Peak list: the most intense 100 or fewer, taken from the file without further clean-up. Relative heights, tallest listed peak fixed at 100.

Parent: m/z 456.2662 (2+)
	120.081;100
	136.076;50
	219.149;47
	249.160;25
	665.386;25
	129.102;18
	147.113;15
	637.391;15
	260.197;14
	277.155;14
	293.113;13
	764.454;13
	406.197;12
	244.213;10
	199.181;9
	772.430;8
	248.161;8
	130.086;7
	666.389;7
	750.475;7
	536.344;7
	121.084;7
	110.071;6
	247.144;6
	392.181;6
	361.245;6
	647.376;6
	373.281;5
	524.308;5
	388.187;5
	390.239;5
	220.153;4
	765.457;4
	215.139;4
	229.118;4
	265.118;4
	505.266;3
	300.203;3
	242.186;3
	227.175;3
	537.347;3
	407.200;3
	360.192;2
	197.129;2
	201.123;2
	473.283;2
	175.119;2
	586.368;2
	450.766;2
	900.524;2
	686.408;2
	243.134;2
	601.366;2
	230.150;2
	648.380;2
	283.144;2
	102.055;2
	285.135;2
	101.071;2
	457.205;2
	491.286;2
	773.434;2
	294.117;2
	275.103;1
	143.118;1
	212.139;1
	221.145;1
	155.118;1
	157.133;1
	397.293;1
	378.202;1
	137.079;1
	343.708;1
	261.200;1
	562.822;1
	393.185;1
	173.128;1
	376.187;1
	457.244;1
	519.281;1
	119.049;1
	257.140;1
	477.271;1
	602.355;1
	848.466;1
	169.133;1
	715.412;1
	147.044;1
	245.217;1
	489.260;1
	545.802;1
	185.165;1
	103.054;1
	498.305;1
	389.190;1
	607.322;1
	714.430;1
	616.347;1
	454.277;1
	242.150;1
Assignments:
Imm-E 102.055
Imm-F 120.081
Imm-F 13C 121.084
y1-H2O 129.102
y1-NH3 130.086
Imm-Y 136.076
Imm-Y 13C 137.079
y1 147.113
internal LL-CO 199.181
internal VE-CO 201.123
a2 219.149
a2 13C 220.153
internal LL 227.175
internal VE 229.118
y2-H2O 242.186
b2 247.144
internal YL-CO 249.160
y2 260.197
y2 13C 261.200
internal EY-CO 265.118
internal EY-H2O 275.103
internal YL 277.155
internal EY 293.113
internal EY 13C 294.117
y3 373.281
b3 376.187
internal EYL-H2O 388.187
internal EYL-H2O 13C 389.190
internal YLL 390.239
internal VEY 392.181
internal VEY 13C 393.185
internal EYL 406.197
internal EYL 13C 407.200
internal VEYL 505.266
internal EYLL 519.281
y4 536.344
y4 13C 537.347
y5-H2O 647.376
y5-H2O 13C 648.380
y5 665.386
y5 13C 666.389
y6 764.454
y6 13C 765.457
Match: FVEYLLK (99%)
Formula: C46H70N8O11 | Precursor mass error: +1.6 ppm | Cleavages seen: 6 of 6 | Neutral mass: 910.518 Da

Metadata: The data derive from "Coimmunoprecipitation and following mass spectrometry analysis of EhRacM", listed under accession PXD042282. The origin of the sample is Entamoeba histolytica HM-1:IMSS. The sample: strain: HM-1:IMSS; material: trophozoites; genotype: HA-EhRacM overexpression; treatment: DSP crosslinking; medium: BIS medium; extract: anti-HA co-immunoprecipitation eluate. Cleaved with trypsin. For these measurements the instrument was Orbitrap Fusion Lumos.